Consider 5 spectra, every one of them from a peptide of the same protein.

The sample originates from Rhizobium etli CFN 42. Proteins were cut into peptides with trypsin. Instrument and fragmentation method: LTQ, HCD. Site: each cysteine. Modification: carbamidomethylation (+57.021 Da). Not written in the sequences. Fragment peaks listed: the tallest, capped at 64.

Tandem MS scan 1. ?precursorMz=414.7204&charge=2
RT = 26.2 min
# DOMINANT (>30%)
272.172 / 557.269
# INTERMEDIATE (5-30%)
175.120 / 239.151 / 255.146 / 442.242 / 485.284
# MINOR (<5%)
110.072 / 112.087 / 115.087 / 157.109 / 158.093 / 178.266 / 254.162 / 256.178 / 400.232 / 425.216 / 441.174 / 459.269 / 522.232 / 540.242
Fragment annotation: 175.120 = y1, 272.172 = y2, 256.178 = b2, 442.242 = b4, 557.269 = b5, 157.109 = y1-18, 158.093 = y1-17, 254.162 = y2-18, 255.146 = y2-17, 239.151 = b2-17, 425.216 = b4-17, 540.242 = b5-17, 112.087 = Imm-R-17
Possible identities:
- VRGEDPR (prob. 98%)

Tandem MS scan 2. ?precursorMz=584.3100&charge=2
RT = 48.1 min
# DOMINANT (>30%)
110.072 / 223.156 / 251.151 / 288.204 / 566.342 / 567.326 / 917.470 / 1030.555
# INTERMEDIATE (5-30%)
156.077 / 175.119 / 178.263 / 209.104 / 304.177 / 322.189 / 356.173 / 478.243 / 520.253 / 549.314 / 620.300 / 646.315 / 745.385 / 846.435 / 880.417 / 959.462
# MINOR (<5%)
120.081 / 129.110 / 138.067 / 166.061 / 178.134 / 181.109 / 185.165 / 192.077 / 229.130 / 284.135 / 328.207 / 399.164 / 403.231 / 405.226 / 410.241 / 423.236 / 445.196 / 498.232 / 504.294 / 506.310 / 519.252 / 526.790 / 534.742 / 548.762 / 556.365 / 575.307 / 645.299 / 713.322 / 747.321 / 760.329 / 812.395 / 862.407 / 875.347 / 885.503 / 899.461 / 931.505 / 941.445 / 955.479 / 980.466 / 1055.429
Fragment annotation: 175.119 = y1, 288.204 = y2, 403.231 = y3, 646.315 = y5, 745.385 = y6, 846.435 = y7, 917.470 = y8, 1030.555 = y9, 251.151 = b2, 322.189 = b3, 423.236 = b4, 880.417 = b8, 899.461 = y8-18, 304.177 = b3-18, 405.226 = b4-18, 504.294 = b5-18, 862.407 = b8-18, 223.156 = a2, 575.307 = precursor-18(2+), 110.072 = Imm-H
Possible identities:
- HLATVNEDLR (prob. 99%)

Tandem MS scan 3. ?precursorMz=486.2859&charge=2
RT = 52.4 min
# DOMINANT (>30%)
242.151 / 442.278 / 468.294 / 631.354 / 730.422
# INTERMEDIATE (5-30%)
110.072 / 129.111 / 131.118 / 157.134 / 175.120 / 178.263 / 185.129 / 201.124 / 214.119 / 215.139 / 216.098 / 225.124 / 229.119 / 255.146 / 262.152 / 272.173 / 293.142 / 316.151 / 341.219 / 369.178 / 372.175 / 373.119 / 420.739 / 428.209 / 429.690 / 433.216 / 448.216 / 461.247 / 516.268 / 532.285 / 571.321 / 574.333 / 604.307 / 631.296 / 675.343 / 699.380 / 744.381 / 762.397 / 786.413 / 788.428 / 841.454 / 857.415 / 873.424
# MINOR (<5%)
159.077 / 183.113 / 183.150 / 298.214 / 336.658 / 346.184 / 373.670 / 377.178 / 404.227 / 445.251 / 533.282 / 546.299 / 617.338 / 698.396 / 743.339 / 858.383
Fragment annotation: 175.120 = y1, 346.184 = y3, 433.216 = y4, 532.285 = y5, 631.354 = y6, 730.422 = y7, 242.151 = b2, 341.219 = b3, 841.454 = y8-17, 420.739 = y8-18(2+), 225.124 = b2-17
Possible identities:
- IQVVVSNGR (prob. 99%)
Apparently also in the isolation window: AIIAAEASAR, 2+, precursor 486.78. Ions: 185.129 = b2, 298.214 = b3, 404.227 = y4, 604.307 = y6, 675.343 = y7, 788.428 = y8

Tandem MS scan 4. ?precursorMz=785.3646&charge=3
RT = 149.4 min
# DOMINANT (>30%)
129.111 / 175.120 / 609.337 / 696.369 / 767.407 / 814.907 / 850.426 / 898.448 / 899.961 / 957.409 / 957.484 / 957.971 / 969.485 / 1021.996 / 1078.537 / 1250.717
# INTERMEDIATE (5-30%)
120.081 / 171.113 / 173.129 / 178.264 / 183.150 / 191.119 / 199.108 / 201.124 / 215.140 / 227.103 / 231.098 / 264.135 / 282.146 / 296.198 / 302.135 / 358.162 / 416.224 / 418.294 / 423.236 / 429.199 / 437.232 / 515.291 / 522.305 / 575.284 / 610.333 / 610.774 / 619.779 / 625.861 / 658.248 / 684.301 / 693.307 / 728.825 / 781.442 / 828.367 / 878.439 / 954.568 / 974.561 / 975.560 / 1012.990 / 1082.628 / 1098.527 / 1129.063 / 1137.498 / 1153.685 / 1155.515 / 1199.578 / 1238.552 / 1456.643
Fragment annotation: 175.120 = y1, 423.236 = y3, 522.305 = y4, 609.337 = y5, 696.369 = y6, 767.407 = y7, 898.448 = y8, 969.485 = y9, 1098.527 = y10, 1199.578 = y11, 437.232 = b3, 828.367 = b6, 957.409 = b7, 1155.515 = b9, 693.307 = b11(2+), 1456.643 = b12, 728.825 = b12(2+), 1137.498 = b9-18, 1238.552 = b10-18, 619.779 = b10-18(2+), 684.301 = b11-18(2+), 171.113 = int(PT-28), 199.108 = int(PT), 227.103 = int(EP), 231.098 = int(TE), 302.135 = int(TEA), 429.199 = int(EPTT), 120.081 = Imm-F
Possible identities:
- LWHEDFEPTTEAMASSVFTR (prob. 99%)

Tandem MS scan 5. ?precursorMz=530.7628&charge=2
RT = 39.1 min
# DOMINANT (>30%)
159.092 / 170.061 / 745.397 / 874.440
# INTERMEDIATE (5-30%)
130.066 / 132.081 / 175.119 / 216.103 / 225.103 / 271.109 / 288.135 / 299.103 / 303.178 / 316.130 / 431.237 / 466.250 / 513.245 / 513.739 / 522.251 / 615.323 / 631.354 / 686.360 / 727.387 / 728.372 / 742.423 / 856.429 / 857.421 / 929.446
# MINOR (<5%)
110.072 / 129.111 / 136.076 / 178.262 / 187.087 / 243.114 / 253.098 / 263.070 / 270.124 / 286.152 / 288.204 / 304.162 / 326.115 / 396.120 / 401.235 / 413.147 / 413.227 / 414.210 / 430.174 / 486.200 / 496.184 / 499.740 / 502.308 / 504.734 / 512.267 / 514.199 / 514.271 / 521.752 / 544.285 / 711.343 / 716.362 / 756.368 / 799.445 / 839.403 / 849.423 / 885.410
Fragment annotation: 175.119 = y1, 303.178 = y2, 431.237 = y3, 631.354 = y5, 745.397 = y6, 874.440 = y7, 316.130 = b2, 430.174 = b3, 286.152 = y2-17, 413.227 = y3-18, 414.210 = y3-17, 727.387 = y6-18, 728.372 = y6-17, 856.429 = y7-18, 857.421 = y7-17, 413.147 = b3-17, 514.199 = b4-17, 288.135 = a2, 522.251 = precursor-17(2+), 159.092 = Imm-W
Possible identities:
- WENTVQQR (prob. 99%)

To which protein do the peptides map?
Hypothetical conserved protein (RHE_PF00106, Q2JZI7).

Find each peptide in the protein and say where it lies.
LWHEDFEPTTEAMASSVFTR (492-511), IQVVVSNGR (532-540), HLATVNEDLR (622-631), VRGEDPR (857-863), WENTVQQR (904-911).

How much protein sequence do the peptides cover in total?
The covered part amounts to 54 of 914 residues (6%).